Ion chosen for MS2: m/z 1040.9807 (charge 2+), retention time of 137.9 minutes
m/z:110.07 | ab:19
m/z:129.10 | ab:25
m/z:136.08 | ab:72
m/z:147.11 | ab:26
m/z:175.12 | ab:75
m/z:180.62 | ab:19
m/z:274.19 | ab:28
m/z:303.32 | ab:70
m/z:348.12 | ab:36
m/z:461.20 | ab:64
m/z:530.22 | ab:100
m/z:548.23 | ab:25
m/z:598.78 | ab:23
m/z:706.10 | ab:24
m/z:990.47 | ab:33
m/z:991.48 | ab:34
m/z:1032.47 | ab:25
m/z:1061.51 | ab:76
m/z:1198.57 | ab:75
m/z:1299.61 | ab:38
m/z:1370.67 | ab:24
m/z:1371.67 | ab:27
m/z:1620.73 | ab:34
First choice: SN(-17.03)YISYATHASWQWEVR
Match probability: 70%
Identified fragments:
110.07 immonium H
136.08 immonium Y
175.12 y1
274.19 y2
348.12 b3
461.20 b4
530.22 b5-H2O
548.23 b5
990.47 y7
991.48 y7 iso1
1032.47 prec-NH3++
1061.51 y8
1198.57 y9
1299.61 y10
1370.67 y11
1371.67 y11 iso1
1620.73 y13

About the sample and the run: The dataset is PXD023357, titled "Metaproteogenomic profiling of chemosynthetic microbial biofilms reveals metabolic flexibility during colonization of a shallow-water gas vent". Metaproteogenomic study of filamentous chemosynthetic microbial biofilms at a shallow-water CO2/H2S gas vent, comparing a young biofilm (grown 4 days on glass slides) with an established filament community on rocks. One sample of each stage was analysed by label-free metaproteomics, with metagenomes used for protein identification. Sample conditions: organism: microbial mat metagenome (Epsilon- and Gammaproteobacteria); material: filamentous microbial biofilm; setting: shallow-water marine gas vent, about 3 m depth; extract: total protein, Laemmli buffer and urea, in-gel trypsin digest; method: label-free nanoLC-MS/MS, C18, Q Exactive HF, data-dependent acquisition. Enzyme: trypsin.